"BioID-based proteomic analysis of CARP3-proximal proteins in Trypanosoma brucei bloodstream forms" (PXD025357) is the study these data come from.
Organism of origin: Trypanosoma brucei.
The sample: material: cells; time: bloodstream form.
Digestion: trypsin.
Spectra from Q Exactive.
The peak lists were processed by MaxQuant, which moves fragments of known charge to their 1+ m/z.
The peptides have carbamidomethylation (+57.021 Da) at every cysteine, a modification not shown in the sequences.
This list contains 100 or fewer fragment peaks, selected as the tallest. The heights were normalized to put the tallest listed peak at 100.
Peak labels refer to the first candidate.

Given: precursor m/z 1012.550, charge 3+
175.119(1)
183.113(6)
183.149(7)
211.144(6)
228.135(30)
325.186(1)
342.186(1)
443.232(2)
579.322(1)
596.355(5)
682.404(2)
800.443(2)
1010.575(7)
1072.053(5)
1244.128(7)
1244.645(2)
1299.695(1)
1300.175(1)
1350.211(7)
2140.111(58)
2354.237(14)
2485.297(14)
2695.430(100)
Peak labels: y(1) +R = 175.119 | y(5) = 596.355 | y(7) +GF = 800.443 | y(9) +PL = 1010.575 | y(18) = 2140.111 | y(20) +TI = 2354.237 | y(21) +M = 2485.297 | y(22)(2+) +I = 1299.695 | y(23) +P = 2695.430 | b(3) +GAV = 228.135 | b(7) = 682.404 | y(5)-17 = 579.322 | internal-LP-28 = 183.149 | internal-LP = 211.144 | internal-PQV = 325.186 | internal-PIM = 342.186 | internal-PIMT = 443.232
Best hit: GAVLPIMTIPWARPDMYLPLGFPPQVR (0.90)
Elemental formula: C144H223N35O33S2; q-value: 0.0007; Protein match: Calpain, putative cysteine peptidase, Clan CA, family C2, putative (TB927.1.2120, Q4GZ09); Species: Trypanosoma brucei; Precursor neutral mass: 3034.628 Da; Order taken from the database: G1-V3, T8-I9, P10-L18, P19-L20, G21-F22, P23-V26